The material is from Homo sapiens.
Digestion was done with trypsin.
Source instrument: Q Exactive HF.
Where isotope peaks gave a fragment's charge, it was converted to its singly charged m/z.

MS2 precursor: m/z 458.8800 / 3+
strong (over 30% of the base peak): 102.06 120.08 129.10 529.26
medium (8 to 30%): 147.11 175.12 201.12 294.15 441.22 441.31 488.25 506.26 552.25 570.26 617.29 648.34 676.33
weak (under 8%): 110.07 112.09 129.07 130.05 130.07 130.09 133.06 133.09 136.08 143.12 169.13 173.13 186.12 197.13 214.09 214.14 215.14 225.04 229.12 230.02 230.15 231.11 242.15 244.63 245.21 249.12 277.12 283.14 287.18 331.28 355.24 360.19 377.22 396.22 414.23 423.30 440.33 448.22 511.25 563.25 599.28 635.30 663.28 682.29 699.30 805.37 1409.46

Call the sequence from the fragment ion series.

Precursor m/z 458.8800 at 3+ works out to 1373.618 Da neutral mass.

The y-ion series, read from the C-terminus, with a start of 19.018 (water plus a proton):
y1 147.11: +128.09 = K
y2 294.15: +147.04 = M(+15.99)
y3 441.22: +147.07 = F
y4 570.26: +129.04 = E
y5 699.30: +129.04 = E
From the final y ion to the whole peptide (MH+): 675.33 = a gap, left open

Starting from a proton (1.007), the b series reads from the N-terminus:
b ion 414.23: +413.22 = a gap, left open
b ion 529.26: +115.03 = D
b ion 676.33: +147.07 = F
b ion 805.37: +129.04 = E

Combined: [413.22 Da]DFEEFM(+15.99)K. These steps give only the mass of each gap.

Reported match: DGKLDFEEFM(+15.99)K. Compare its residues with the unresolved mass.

Gap 413.22 -> DGKL (413.227)
Calculated mass 1373.617 Da; observed 1373.618 Da.

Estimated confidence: firm
Fragment assignments: 147.11: y1 +K | 294.15: y2 +M(+15.99) | 441.22: y3 +F | 570.26: y4 +E | 699.30: y5 +E | 414.23: b4 | 529.26: b5 +D | 676.33: b6 +F | 805.37: b7 +E | 129.10: y1-H2O | 130.09: y1-NH3 | 230.15: y2-CH4SO | 277.12: y2-NH3 | 377.22: y3-CH4SO | 506.26: y4-CH4SO | 552.25: y4-H2O | 635.30: y5-CH4SO | 283.14: b3-H2O | 396.22: b4-H2O | 511.25: b5-H2O | 648.34: a6 | 186.12: GK internal | 201.12: LD-CO internal | 229.12: LD internal | 102.06: immonium E | 120.08: immonium F